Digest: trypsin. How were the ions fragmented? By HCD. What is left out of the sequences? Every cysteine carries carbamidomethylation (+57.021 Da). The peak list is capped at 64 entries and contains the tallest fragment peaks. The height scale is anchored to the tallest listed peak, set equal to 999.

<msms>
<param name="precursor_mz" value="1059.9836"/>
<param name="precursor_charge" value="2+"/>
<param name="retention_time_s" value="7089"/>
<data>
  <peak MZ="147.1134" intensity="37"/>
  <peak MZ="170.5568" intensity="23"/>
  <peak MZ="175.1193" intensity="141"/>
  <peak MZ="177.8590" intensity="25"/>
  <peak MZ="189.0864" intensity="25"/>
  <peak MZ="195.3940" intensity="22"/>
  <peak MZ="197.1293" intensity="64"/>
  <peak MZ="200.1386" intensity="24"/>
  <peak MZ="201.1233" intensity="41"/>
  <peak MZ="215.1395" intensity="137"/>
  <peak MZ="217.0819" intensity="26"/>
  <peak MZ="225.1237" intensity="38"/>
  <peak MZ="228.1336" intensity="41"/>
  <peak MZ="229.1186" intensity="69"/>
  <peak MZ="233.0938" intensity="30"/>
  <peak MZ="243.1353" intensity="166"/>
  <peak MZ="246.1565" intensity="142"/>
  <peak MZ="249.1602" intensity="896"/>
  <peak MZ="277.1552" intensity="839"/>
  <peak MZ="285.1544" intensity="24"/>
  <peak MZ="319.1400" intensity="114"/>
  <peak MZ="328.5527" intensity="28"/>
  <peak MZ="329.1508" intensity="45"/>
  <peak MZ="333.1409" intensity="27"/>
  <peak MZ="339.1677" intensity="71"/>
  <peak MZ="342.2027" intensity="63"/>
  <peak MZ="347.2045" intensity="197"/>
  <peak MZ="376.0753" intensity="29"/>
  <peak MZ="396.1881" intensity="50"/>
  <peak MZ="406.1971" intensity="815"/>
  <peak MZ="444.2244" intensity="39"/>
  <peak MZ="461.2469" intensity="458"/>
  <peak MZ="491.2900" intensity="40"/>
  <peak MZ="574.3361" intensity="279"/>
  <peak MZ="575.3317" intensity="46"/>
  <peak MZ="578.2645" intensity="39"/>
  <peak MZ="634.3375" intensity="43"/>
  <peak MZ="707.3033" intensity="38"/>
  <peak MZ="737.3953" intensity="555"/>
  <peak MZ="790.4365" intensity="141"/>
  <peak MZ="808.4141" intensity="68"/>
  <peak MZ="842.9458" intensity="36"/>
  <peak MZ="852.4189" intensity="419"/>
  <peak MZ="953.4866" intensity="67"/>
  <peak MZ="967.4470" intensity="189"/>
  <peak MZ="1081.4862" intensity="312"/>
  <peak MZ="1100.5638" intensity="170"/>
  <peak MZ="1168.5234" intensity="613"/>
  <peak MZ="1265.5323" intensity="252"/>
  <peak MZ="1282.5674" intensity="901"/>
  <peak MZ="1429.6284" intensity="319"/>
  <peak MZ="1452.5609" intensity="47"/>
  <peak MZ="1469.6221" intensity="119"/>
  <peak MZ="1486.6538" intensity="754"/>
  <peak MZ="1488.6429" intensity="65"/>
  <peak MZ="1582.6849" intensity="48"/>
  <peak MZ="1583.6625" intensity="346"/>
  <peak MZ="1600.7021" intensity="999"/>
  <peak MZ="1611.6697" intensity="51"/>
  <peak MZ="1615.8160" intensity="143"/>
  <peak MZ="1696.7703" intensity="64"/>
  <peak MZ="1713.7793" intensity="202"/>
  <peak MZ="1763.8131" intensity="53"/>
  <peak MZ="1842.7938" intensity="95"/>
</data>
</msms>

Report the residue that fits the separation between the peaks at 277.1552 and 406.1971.
The residue mass of glutamate (E) is 129.0426, which matches the gap of 129.0419.

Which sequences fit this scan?
- YLEINGFNSNDDYINTAR 90%

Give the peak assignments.
175.1193 y1; 200.1386 int(IN-CO); 215.1395 int(LE-CO); 225.1237 int(LE-H2O); 228.1336 int(IN); 243.1353 int(LE); 246.1565 y2; 249.1602 a2; 277.1552 b2; 285.1544 int(ING); 319.1400 int(NGF); 347.2045 y3; 406.1971 b3; 444.2244 y4-NH3; 461.2469 y4; 574.3361 y5; 737.3953 y6; 852.4189 y7; 967.4470 y8; 1081.4862 y9; 1168.5234 y10; 1265.5323 y11-NH3; 1282.5674 y11; 1429.6284 y12; 1469.6221 y13-NH3; 1486.6538 y13; 1582.6849 y14-H2O; 1583.6625 y14-NH3; 1600.7021 y14; 1696.7703 y15-NH3; 1713.7793 y15

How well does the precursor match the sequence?
Against the calculated m/z of 1059.9900, the error is -6.0 ppm.

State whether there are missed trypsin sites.
None.